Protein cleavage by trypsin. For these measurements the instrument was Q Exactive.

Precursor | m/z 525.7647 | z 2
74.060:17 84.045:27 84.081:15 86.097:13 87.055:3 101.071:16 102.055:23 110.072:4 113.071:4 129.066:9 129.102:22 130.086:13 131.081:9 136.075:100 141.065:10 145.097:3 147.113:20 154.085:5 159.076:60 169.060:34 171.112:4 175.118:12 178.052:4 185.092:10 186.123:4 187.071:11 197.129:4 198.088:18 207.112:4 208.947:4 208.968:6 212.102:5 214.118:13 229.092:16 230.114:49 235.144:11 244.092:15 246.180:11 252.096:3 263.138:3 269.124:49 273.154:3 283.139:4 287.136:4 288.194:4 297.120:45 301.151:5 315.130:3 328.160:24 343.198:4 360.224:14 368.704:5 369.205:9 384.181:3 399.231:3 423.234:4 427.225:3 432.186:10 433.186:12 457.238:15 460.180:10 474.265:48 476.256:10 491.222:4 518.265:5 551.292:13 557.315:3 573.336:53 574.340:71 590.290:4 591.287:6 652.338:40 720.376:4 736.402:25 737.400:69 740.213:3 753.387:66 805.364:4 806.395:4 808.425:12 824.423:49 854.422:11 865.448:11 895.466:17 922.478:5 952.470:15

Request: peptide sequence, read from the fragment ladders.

The neutral mass of the precursor (m/z 525.7647, 2+) is 1049.515 Da.

y ladder as read from the C-terminus, with water plus a proton (19.018) as the base:
y1 147.113: +128.095 = K
y2 246.180: +99.067 = V
y3 360.224: +114.044 = N
y4 474.265: +114.041 = N
y5 573.336: +99.071 = V
y6 736.402: +163.066 = Y
Between the last y ion and the whole peptide (MH+): 314.12 = possibly Q + W

Reading from the N-terminal end, the b series starts at a proton (1.007):
b(n) 187.071: +186.064 = possibly W, or A + D, or E + G
b(n) 244.092: +57.021 = G
b(n) 315.130: +71.038 = A

What the steps support is (186.064 Da)GAYVNNVK; they leave the rest open.

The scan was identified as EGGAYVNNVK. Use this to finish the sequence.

186.064 = EG (calculated 186.064)
Calculated mass 1049.514 Da; observed 1049.515 Da.

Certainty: 0.99
Fragment matches:
147.113  y1
246.180  y2
360.224  y3
474.265  y4
573.336  y5
736.402  y6
368.704  y6²⁺
187.071  b2
244.092  b3
315.130  b4
129.102  y1-H2O
130.086  y1-NH3
343.198  y3-NH3
457.238  y4-NH3
169.060  b2-H2O
297.120  b4-H2O
460.180  b5-H2O
102.055  a1
159.076  a2
287.136  a4
328.160  int. VNN
491.222  int. YVNN
84.045  imm. E-H2O
84.081  imm. K-NH3
87.055  imm. N
136.075  imm. Y